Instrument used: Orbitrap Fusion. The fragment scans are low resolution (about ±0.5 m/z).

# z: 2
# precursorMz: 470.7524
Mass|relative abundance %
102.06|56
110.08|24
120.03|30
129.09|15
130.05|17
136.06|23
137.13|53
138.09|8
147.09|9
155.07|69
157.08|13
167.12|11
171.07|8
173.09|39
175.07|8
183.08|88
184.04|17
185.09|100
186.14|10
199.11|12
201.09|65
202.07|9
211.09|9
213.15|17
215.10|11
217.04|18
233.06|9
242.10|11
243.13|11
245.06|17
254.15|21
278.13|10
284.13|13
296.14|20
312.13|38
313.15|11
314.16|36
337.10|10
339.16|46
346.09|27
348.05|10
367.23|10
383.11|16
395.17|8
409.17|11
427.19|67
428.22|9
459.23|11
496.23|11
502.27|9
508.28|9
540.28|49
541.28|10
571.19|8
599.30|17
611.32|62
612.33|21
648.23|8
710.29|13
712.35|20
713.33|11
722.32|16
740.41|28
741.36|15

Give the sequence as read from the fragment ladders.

Precursor (2+) at m/z 470.7524: neutral mass 939.490 Da.

The y ions, taken from the C-terminus, build up from water plus a proton (19.018):
y? 185.09: +166.07 = residues left unassigned
y? 314.16: +129.07 = E
y? 427.19: +113.03 = L/I
y? 540.28: +113.09 = L/I
y? 611.32: +71.04 = A
y? 740.41: +129.09 = E
Difference between MH+ and the last y ion: 200.09 = tentatively A + E, or L/I + S, or T + V, order unknown

Combined: <gap 200.09>EALLE<gap 166.07>. These steps give only the mass of each gap. I and L are not distinguished.

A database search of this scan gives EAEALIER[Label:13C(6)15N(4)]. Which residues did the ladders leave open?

The gap of 200.09 is EA, calculated 200.080.
The gap of 166.07 is R[Label:13C(6)15N(4)], calculated 166.109.
Whole peptide: calculated 939.490 Da, measured 939.490.

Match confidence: very strong, 99%
Identified fragments: [(102.06, "a1"), (167.12, "y1-H2O"), (173.09, "a2"), (183.08, "b2-H2O"), (185.09, "y1"), (201.09, "b2"), (296.14, "y2-H2O"), (312.13, "b3-H2O"), (314.16, "y2"), (383.11, "b4-H2O"), (409.17, "y3-H2O"), (427.19, "y3"), (428.22, "y3 isotope"), (496.23, "b5-H2O"), (540.28, "y4"), (541.28, "y4 isotope"), (611.32, "y5"), (612.33, "y5 isotope"), (722.32, "y6-H2O"), (740.41, "y6"), (741.36, "y6 isotope")]